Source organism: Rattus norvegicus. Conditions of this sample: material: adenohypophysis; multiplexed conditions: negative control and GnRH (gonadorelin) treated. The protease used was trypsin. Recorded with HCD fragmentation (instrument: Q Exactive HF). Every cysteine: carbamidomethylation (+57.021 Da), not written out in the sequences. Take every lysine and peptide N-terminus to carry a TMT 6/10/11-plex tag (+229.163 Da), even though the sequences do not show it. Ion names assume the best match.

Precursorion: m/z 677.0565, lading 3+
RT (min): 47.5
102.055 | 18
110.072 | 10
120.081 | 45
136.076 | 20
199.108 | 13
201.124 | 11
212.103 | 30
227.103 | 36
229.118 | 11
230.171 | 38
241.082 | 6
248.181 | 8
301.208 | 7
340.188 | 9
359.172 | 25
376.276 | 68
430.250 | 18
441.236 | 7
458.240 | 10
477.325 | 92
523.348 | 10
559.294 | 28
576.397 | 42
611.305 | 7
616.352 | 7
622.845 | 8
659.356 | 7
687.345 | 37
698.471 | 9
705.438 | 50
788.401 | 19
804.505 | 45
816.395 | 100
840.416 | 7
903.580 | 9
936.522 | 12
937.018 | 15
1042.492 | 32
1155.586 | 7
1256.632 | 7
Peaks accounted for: 120.08 is F immonium; 136.08 is Y immonium; 230.17 is intact tag; 376.28 is y1; 523.35 is y2; 622.85 is b6^2
Shortlist:
1. DVKPWCYVFK - 0.90
PTMs: only the fixed ones | Precursor mass error: +0.1 ppm | Backbone bonds with an ion: 3 of 9 | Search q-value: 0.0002 | Protein: Tissue-type plasminogen activator (Plat, P19637) | Order not shown by the fragments: D1-C6, Y7-V8